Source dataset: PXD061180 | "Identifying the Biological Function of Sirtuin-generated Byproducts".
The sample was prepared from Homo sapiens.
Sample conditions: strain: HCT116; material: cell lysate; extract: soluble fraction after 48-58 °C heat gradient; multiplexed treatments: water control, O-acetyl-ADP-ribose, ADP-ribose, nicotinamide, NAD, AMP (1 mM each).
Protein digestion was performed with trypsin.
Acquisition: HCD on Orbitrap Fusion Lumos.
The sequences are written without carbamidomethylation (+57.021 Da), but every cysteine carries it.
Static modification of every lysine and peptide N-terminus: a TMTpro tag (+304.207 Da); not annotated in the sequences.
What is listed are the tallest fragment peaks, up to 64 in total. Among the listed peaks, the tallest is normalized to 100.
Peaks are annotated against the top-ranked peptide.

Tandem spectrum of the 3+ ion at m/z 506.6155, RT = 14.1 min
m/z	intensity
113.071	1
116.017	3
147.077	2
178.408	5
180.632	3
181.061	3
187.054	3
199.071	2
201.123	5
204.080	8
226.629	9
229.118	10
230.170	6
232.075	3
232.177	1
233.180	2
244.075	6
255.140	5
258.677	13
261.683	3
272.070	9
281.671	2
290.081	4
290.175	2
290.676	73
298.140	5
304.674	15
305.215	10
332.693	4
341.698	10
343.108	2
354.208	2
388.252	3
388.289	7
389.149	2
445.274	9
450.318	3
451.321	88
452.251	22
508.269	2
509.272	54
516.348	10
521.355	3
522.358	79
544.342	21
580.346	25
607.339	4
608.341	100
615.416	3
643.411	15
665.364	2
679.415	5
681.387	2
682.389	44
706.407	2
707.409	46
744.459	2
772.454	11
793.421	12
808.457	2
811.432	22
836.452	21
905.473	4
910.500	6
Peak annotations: y1 +K 451.321, y2 +A 522.358, y2^2+ 261.683, y3 +C 682.389, y3^2+ 341.698, y4 +E 811.432, y5 +V 910.500, b1 +M(+15.99) 452.251, b2 +G 509.272, b3 +V 608.341, b4 +V 707.409, b5 +E 836.452, y3-NH3 665.364, y4-H2O 793.421, b2-CH4SO 445.274, b3-CH4SO 544.342, b4-CH4SO 643.411, b5-CH4SO 772.454, a3 580.346, a4 679.415, a5 808.457, internal-VE-CO 201.123, internal-CA-CO 204.080, internal-VE 229.118, internal-CA 232.075, internal-EC-H2O 272.070, internal-EC 290.081, internal-VEC 389.149, intact tag 305.215
ID: M(+15.99)GVVECAK
Chance of being right: 99%
Close rivals: -
Modified residues: oxidation on M1; Chemical formula: C52[13C]14H114N12[15N]4O19S2; Theoretical neutral mass: 1516.8239 Da; Precursor mass error: +0.5 ppm; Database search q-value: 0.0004; Source protein: Proliferation-associated protein 2G4 (PA2G4, Q9UQ80); Location: 291-298; Measured neutral mass: 1516.825 Da; Order taken from the database: none